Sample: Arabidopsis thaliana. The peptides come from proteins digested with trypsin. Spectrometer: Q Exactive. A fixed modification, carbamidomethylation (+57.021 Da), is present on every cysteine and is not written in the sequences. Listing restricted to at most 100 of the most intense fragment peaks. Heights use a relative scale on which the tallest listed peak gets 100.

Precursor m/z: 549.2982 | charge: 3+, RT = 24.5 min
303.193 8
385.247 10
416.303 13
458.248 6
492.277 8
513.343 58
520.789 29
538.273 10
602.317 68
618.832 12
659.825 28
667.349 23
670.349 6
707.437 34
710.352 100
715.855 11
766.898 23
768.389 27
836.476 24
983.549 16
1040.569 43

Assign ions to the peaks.
416.303 y_3 +LRK, 513.343 y_4 +P, 707.437 y_6 +GH, 836.476 y_7 +E, 983.549 y_8 +F, 492.277 y_8(2+), 1040.569 y_9 +G, 520.789 y_9(2+), 602.317 y_10(2+) +Y, 659.825 y_11(2+) +D, 710.352 y_12(2+) +T, 766.898 y_13(2+) +L

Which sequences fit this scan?
ILTDYGFEGHPLRK - 99%

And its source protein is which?
NADH dehydrogenase [ubiquinone] iron-sulfur protein 3 (NAD9, Q95748), residues 132 to 145.

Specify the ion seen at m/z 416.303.
For m/z 416.303, the assignment is y_3: the last 3 residues (LRK), charge 1+.

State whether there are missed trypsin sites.
Missed cleavages: 1; C-terminal to R13.

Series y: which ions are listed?
y3, y4, y6, y7, y8, y9, y10, y11, y12 and y13.